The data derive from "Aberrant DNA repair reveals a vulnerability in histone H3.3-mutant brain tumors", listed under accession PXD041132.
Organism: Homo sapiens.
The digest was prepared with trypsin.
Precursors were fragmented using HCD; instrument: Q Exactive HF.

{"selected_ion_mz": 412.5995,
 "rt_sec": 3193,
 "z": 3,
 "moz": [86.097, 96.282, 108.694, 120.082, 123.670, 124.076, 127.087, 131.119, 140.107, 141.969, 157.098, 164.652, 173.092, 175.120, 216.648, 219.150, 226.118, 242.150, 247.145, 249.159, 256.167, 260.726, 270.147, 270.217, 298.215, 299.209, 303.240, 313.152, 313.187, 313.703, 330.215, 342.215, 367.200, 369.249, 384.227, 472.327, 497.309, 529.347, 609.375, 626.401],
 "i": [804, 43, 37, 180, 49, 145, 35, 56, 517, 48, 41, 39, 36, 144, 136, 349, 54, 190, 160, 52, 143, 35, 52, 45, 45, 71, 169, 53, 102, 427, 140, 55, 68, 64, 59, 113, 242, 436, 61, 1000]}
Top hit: IQAK[Propionyl]IPGLK[Propionyl]R
ID confidence: 90%
Close rivals: nothing close
Modified residues: propionylation on K4 and propionylation on K9; Precursor mass error: +0.4 ppm; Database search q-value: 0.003; Protein match: Reticulon-4 (RTN4, Q9NQC3); Residues the ladder does not order: I1-Q2, L8-K9
Fragment ions:
* 86.097 = immonium L/I
* 175.120 = y_1+
* 242.150 = b_2+
* 249.159 = b_4++
* 256.167 = int. AK[Propionyl]
* 270.217 = int. K[Propionyl]I-CO
* 298.215 = int. K[Propionyl]I
* 313.187 = b_3+
* 313.703 = y_5++
* 342.215 = y_2-NH3+
* 369.249 = int. AK[Propionyl]I
* 384.227 = int. QAK[Propionyl]
* 472.327 = y_3+
* 497.309 = b_4+
* 529.347 = y_4+
* 609.375 = y_5-NH3+
* 626.401 = y_5+